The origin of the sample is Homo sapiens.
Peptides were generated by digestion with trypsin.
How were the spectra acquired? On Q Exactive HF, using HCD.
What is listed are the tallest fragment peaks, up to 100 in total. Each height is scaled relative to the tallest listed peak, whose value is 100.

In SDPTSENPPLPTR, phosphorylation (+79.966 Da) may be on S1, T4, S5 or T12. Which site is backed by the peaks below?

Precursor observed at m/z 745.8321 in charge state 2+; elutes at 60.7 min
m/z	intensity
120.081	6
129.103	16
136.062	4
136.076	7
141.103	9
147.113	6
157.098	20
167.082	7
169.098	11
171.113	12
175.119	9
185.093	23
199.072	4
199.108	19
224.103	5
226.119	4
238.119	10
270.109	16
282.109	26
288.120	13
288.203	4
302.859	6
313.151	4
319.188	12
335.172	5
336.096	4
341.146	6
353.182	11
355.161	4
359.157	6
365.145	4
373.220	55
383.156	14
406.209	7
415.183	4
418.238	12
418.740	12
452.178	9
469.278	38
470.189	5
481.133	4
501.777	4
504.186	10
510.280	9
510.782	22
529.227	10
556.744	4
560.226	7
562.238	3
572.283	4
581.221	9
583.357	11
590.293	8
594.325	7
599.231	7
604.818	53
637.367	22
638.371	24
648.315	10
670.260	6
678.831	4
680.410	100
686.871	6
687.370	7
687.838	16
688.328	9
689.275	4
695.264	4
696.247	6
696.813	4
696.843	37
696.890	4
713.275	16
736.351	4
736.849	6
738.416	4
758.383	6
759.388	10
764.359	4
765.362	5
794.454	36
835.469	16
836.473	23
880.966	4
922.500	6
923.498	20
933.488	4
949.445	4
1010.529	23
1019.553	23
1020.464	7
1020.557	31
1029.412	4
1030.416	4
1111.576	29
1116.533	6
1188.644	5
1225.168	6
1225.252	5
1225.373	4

Modification at S1 explains y11^2+ at 604.818 and y10 at 1111.576; modification at T4 does not. The observation of y11^2+ at 604.818, y9 at 1010.529 and y10 at 1111.576 is consistent with S1 and inconsistent with S5. Putting the modification on S1 matches y3 at 373.220, y11^2+ at 604.818 and y6 at 680.410; putting it on T12 does not. The modification resides on S1; written in full, S(+79.97)DPTSENPPLPTR.

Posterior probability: 99%
Assignments: PT-28 internal 171.113 | y1 175.119 | PT internal 199.108 | b3-98 282.109 | ENP internal 341.146 | y3 373.220 | b4-98 383.156 | PTSE internal 415.183 | y4-17 469.278 | b5-98 470.189 | b4 481.133 | PTSEN internal 529.227 | y5 583.357 | b6-98 599.231 | y11^2+ 604.818 | y6 680.410 | parent-98^2+ 696.843 | b7-98 713.275 | y7 794.454 | y8 923.498 | y9 1010.529 | b10-98 1020.464 | y10 1111.576